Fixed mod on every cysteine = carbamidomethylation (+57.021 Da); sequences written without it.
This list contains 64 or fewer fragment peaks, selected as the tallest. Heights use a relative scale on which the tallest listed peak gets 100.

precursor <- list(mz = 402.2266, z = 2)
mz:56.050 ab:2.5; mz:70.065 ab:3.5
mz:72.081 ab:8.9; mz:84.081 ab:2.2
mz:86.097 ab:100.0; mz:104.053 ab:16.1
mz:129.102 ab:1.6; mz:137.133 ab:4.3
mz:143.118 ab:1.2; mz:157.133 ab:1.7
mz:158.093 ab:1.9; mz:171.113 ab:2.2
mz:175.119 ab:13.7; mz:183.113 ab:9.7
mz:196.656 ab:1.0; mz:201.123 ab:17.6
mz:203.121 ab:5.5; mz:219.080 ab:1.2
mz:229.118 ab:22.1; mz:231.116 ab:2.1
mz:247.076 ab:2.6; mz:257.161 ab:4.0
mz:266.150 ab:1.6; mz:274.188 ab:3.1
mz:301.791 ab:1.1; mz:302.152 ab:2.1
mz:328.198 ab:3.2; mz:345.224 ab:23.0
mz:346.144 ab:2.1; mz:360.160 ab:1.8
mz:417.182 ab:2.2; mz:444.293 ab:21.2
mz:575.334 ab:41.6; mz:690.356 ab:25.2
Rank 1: IDMVAVR
How sure: secure
PTMs: none
Formula: C34H62N10O10S
Theoretical neutral mass: 802.4371 Da
Cleavages seen: 6 of 6
Organism: Sordaria macrospora
Observed mass: 802.439 Da
Fragment assignments: imm. V = 72.081, imm. L/I = 86.097, imm. M = 104.053, VA-CO internal = 143.118, y_1-NH3 = 158.093, VA internal = 171.113, y_1 = 175.119, a_2 = 201.123, MV-CO internal = 203.121, DM-CO internal = 219.080, b_2 = 229.118, MV internal = 231.116, DM internal = 247.076, y_2-NH3 = 257.161, y_2 = 274.188, MVA internal = 302.152, y_3-NH3 = 328.198, y_3 = 345.224, DMV internal = 346.144, b_3 = 360.160, DMVA internal = 417.182, y_4 = 444.293, y_5 = 575.334, y_6 = 690.356

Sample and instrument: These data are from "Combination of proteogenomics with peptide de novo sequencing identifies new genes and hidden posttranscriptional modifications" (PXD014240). The sample was prepared from Sordaria macrospora. Proteogenomics study refining the genome annotation of the model fungus Sordaria macrospora by combining database searches, six-frame translation and de novo peptide sequencing. Wild-type mycelium was grown in different media (BMM, CM, SWG) and for different times (2 to 7 days) to cover developmental and physiological states, including detection of A-to-I RNA editing events. Sample details: strain: R19027 (wild type); genotype: wild type; genome: PRJNA391581; material: mycelium; time: 7 days; medium: BMM liquid medium; method: trypsin digestion, pH 8. Proteins were subjected to digestion with trypsin.